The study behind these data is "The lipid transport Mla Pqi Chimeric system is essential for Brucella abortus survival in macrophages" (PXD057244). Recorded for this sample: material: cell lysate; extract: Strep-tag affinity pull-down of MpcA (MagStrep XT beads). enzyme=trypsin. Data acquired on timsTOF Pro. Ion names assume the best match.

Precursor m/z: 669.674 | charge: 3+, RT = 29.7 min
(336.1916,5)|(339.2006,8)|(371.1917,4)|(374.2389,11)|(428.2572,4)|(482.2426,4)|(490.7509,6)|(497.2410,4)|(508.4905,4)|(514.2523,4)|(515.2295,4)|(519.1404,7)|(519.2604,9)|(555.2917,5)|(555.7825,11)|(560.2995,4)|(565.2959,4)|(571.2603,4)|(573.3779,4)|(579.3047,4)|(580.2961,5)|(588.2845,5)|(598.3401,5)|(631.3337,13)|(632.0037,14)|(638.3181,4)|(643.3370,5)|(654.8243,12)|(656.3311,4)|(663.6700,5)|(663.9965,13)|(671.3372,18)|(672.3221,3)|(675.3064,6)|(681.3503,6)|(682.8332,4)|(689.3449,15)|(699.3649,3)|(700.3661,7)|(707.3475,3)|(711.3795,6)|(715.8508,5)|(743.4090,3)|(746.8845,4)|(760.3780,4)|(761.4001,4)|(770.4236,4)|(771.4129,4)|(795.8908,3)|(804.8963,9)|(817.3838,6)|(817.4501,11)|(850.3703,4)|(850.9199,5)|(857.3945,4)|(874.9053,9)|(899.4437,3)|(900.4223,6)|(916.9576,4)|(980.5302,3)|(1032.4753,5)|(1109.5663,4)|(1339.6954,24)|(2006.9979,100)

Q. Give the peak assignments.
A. internal DALA at 371.1917 | y3 at 374.2389 | y8-NH3++ at 482.2426 | y8++ at 490.7509 | b5-H2O at 497.2410 | b11++ at 514.2523 | y9++ at 519.2604 | y5 at 560.2995 | y12++ at 654.8243 | precursor-H2O+++ at 663.6700 | precursor-NH3+++ at 663.9965 | y6-H2O at 671.3372 | y6-NH3 at 672.3221 | b7-H2O at 681.3503 | y6 at 689.3449 | b7 at 699.3649 | b14-NH3++ at 715.8508 | y14++ at 746.8845 | y15-NH3++ at 795.8908 | b16++ at 817.3838 | y7 at 817.4501 | b9 at 899.4437 | precursor at 2006.9979

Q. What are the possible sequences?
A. DGVKDALAEAGYKEGENLK (prob. 99%)

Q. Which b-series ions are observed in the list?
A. b7, b9, b11 and b16.